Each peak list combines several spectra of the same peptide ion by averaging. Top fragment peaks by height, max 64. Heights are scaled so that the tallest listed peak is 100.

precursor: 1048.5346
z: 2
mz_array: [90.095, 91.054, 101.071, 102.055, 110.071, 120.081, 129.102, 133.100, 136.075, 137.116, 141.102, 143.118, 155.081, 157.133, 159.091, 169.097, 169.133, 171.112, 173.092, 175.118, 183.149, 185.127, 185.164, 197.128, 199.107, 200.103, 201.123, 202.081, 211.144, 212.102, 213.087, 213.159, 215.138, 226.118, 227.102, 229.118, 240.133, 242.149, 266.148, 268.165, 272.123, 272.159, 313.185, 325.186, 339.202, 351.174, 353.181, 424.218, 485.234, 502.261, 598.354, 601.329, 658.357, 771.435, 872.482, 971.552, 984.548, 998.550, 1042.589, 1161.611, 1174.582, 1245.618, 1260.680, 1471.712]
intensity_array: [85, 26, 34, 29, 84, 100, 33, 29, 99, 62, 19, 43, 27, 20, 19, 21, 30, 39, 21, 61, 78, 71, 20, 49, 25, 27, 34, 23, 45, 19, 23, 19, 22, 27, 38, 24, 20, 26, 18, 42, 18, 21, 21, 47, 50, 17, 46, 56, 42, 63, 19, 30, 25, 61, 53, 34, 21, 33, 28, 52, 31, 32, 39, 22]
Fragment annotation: Q immonium (101.071), E immonium (102.055), Y immonium (136.075)
Best match: K(carb)ST(carb)AESIVYSALETLAQR(carb) (60%); TLFM(ox)TLDQLDRASITAQR (15%); another sequence or form (25%)

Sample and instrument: Species: Escherichia coli. Fragmentation by HCD.